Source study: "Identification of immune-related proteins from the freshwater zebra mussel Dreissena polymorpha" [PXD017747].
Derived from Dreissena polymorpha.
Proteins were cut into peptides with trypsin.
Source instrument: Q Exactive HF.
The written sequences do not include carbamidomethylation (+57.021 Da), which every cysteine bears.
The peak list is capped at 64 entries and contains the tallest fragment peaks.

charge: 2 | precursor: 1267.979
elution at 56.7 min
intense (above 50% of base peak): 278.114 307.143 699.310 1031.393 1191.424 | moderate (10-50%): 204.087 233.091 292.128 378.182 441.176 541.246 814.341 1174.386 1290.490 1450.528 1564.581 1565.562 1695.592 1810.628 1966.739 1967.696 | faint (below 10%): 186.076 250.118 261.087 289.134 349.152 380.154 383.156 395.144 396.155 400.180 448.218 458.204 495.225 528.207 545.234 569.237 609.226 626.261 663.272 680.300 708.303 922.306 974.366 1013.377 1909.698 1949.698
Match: YNYQGVDMNCVCGCDGTYACK (secure, 99%)
Molecular formula: C102H151N29O37S5; Calculated mass: 2533.9429 Da; Protein: Uncharacterized protein (DPMN_031324, A0A9D4RH80); Protein positions: 994-1014; Taxon: Dreissena polymorpha; Order taken from the database: Y1-N2, G16-T17, C20-K21
Fragment matches: {"250.118": "a2", "261.087": "b2-NH3", "278.114": "b2", "289.134": "y2-H2O", "292.128": "int(YQ)", "307.143": "y2", "349.152": "int(YQG)", "378.182": "y3", "400.180": "int(QGVD)", "441.176": "b3", "448.218": "int(YQGV)", "541.246": "y4", "569.237": "b4", "609.226": "b5-NH3", "626.261": "b5", "699.310": "y6", "708.303": "b6-NH3", "814.341": "y7", "974.366": "y8", "1013.377": "y9-H2O", "1031.393": "y9", "1174.386": "y10-NH3", "1191.424": "y10", "1290.490": "y11", "1450.528": "y12", "1564.581": "y13", "1695.592": "y14", "1810.628": "y15", "1909.698": "y16", "1949.698": "y17-NH3", "1966.739": "y17"}